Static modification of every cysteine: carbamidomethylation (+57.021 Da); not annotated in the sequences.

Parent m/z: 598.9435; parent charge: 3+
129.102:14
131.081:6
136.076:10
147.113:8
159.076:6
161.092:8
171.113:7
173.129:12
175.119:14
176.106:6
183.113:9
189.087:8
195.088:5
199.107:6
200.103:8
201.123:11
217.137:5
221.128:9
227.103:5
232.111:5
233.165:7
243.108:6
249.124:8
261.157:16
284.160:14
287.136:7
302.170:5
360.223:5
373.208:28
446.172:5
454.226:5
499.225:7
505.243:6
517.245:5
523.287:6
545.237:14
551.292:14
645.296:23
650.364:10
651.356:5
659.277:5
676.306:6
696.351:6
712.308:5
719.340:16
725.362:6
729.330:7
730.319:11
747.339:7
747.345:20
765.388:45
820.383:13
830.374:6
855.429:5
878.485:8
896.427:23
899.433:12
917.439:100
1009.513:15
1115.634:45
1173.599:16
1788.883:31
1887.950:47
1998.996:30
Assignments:
147.113 → y1 +K
373.208 → y3 +PE
719.340 → y6 +SCV
820.383 → y7 +T
917.439 → y8 +P
249.124 → b2 +FT
505.243 → b5 +GQA
676.306 → b7 +GN
747.339 → b8 +A
129.102 → y1-H2O
899.433 → y8-H2O
545.237 → b6-NH3
659.277 → b7-NH3
729.330 → b8-H2O
730.319 → b8-NH3
221.128 → a2
243.108 → int AGN
287.136 → int TGQ
446.172 → int PTSC
Best hit: FTGQAGNAMPTSCVPEK
Reliability: confident, 99%
PTMs: only the fixed ones
Molecular formula: C75H119N21O26S2
Theoretical neutral mass: 1793.8077 Da
Explained intensity: 33%
Cleavages seen: 9 of 16
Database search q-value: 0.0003
Protein's organism: Nematostella vectensis
Measured neutral mass: 1793.809 Da
Order not shown by the fragments: F1-T2, G3-A5, G6-N7, S12-V14, P15-E16

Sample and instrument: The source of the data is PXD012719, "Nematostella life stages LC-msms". The biological material was derived from Nematostella vectensis. The digest was prepared with trypsin. The instrument in this experiment was Q Exactive. Where isotope peaks gave a fragment's charge, it was converted to its singly charged m/z.